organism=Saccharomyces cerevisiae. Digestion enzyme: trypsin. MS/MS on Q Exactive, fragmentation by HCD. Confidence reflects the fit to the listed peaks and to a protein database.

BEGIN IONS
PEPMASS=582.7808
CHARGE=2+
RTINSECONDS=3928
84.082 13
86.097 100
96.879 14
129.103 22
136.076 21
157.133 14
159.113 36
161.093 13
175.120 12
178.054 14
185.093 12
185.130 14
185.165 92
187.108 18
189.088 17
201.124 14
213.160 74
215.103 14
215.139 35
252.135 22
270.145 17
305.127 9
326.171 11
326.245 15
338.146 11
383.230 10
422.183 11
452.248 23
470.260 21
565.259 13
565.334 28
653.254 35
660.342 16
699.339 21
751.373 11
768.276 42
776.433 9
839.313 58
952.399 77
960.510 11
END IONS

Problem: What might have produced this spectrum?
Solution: VILADAC[Carbamidomethyl]C[Carbamidomethyl]SR, probability 99%

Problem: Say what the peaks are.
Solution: 86.097 is imm L/I | 157.133 is LA-CO internal | 175.120 is y1+ | 185.130 is LA internal | 185.165 is a2+ | 213.160 is b2+ | 326.245 is b3+ | 422.183 is y3+ | 565.334 is b6-H2O+ | 653.254 is y5+ | 768.276 is y6+ | 839.313 is y7+ | 952.399 is y8+

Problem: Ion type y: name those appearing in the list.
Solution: y1, y3, y5, y6, y7 and y8.

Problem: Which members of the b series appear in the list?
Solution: b2 and b3.

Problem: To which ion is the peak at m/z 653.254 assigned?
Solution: m/z 653.254 represents y5+, namely the last 5 residues (ACCSR), charge 1+.

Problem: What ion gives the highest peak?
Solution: The ion imm L/I accounts for m/z 86.097: the immonium ion of leucine or isoleucine.